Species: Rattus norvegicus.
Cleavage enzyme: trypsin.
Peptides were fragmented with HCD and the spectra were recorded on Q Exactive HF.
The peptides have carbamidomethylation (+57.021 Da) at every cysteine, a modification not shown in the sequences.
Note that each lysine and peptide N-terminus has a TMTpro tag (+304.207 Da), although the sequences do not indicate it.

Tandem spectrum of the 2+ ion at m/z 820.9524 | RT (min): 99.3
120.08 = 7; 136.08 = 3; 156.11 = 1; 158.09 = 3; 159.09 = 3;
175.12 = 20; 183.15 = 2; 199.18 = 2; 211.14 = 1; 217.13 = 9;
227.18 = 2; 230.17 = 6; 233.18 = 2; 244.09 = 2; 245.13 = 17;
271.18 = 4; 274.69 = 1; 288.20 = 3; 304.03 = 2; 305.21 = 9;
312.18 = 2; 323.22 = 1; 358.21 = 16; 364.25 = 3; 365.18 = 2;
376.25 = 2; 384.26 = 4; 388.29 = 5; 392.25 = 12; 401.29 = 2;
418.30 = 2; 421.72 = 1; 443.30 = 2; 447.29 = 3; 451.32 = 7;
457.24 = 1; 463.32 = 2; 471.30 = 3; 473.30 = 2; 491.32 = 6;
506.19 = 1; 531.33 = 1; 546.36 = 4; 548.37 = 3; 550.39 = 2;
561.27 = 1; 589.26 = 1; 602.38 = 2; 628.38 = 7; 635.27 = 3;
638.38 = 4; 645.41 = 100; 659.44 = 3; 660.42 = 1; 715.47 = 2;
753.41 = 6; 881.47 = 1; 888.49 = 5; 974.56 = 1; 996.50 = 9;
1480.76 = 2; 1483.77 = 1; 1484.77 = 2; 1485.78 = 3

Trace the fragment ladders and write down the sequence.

The neutral mass is 1639.890 Da for the 2+ precursor at m/z 820.9524.

The y ions, taken from the C-terminus, build up from water plus a proton (19.018):
y1 175.12: +156.10 = R
y2 288.20: +113.08 = L/I
y3 401.29: +113.09 = L/I
y5 645.41: +244.12 = maybe F + P, or L/I + M; order not shown
y7 888.49: +243.08 = maybe D + Q, or E + N; order not shown
Remainder from the last y ion to MH+: 752.41 = unidentified residues

The b-ion series, read from the N-terminus, with a start of 1.007 (one proton):
b1 392.25: +391.24 = S with the terminal +304.21
b2 491.32: +99.07 = V
b3 638.38: +147.06 = F
b4 753.41: +115.03 = D
b5 881.47: +128.06 = Q
b6 996.50: +115.03 = D

So far the sequence reads SVFDQD(244.12 Da)LLR, with masses in place of the unread parts. Mass does not tell L from I, so L stands for either.

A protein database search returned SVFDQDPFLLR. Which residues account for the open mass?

244.12 = PF (calculated 244.121)
Total: 1639.889 Da calculated, 1639.890 Da from the precursor.

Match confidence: firm
Peaks accounted for: y5 at 645.41, y1 at 175.12, internal PF at 245.13, internal PFL at 358.21, b1 at 392.25, internal PF-CO at 217.13, whole tag at 305.21, b6 at 996.50, y5-NH3 at 628.38, Imm-F at 120.08, b2 at 491.32, b4 at 753.41, y7 at 888.49, y2-NH3 at 271.18, b3 at 638.38, y3-NH3 at 384.26, y1-NH3 at 158.09, y2 at 288.20, internal PFLL at 471.30, a1 at 364.25, internal LL-CO at 199.18, a2 at 463.32, internal LL at 227.18, internal DQ at 244.09, y3 at 401.29, b2-H2O at 473.30, b5 at 881.47, y4-NH3 at 531.33, internal FDQD at 506.19